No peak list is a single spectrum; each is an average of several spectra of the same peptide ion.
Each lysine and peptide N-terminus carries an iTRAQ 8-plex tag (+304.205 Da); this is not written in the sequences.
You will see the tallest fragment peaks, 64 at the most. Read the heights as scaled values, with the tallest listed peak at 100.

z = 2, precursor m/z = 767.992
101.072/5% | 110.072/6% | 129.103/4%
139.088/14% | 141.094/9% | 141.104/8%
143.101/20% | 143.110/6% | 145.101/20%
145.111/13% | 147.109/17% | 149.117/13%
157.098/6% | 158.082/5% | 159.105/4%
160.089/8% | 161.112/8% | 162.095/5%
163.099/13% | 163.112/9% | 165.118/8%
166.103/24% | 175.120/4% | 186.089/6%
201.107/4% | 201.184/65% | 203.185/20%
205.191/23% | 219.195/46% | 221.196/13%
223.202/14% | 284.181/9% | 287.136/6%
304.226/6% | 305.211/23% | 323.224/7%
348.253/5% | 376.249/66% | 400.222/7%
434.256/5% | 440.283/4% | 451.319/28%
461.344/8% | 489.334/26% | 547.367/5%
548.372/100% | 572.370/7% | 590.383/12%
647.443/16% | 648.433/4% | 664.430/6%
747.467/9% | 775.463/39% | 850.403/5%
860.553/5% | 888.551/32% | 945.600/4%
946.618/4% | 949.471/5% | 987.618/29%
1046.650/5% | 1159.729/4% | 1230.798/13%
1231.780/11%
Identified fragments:
  451.319 y1 +K
  548.372 y2 +P
  647.443 y3 +V
  945.600 y6 +GQI
  1046.650 y7 +T
  1159.729 y8 +L
  376.249 b1 +A
  489.334 b2 +L
  590.383 b3 +T
  775.463 b5 +GQ
  888.551 b6 +I
  987.618 b7 +V
  572.370 b3-H2O
  348.253 a1
  461.344 a2
  747.467 a5
  860.553 a6
  186.089 int(GQ)
  287.136 int(TGQ)
  400.222 int(LTGQ)
  101.072 imm Q
  305.211 intact tag
  946.618 y6 isotope
Peptide: ALTGQIVPK, 99%
Chemical formula: C56[13C]14H123N17[15N]2O18
Theoretical neutral mass: 1533.9704 Da
Share of listed intensity explained: 48%
Backbone bonds with an ion: 7 of 8
Protein match: Glycine dehydrogenase (decarboxylating) (gcvP, P33195)
Species: Escherichia coli
Order not fixed by the main ion series: G4-Q5

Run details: Biological source: Escherichia coli. Method used for fragmentation: HCD.